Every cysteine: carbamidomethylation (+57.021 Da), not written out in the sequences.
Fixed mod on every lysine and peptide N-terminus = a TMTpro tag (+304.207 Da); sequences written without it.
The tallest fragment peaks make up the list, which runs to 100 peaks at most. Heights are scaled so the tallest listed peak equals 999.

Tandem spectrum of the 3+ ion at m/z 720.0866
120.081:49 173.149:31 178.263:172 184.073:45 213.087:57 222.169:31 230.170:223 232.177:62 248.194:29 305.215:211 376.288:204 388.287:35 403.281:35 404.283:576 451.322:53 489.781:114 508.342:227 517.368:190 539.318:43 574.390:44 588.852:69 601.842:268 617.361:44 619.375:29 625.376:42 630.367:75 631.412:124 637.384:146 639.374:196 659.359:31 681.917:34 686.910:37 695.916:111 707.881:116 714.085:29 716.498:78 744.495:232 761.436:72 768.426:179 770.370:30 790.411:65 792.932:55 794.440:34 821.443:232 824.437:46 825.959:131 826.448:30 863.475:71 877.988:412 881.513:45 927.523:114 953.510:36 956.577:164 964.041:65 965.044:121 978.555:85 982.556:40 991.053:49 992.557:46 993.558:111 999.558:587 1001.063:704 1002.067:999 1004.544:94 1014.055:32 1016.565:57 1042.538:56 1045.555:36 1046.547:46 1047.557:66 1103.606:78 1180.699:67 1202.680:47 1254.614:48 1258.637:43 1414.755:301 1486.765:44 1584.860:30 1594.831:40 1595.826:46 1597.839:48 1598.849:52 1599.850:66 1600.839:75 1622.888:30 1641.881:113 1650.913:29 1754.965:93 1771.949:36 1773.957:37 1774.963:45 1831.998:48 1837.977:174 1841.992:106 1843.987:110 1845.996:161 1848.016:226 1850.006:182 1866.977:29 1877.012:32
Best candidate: not identified
Measured neutral mass: 2157.238 Da

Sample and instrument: The sample was sourced from Mus musculus. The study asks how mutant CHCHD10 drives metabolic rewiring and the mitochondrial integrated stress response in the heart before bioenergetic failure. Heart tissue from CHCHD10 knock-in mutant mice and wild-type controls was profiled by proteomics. The sample: material: heart. For digestion, trypsin was used. Mass spectrometer Orbitrap Fusion Lumos, fragmentation HCD.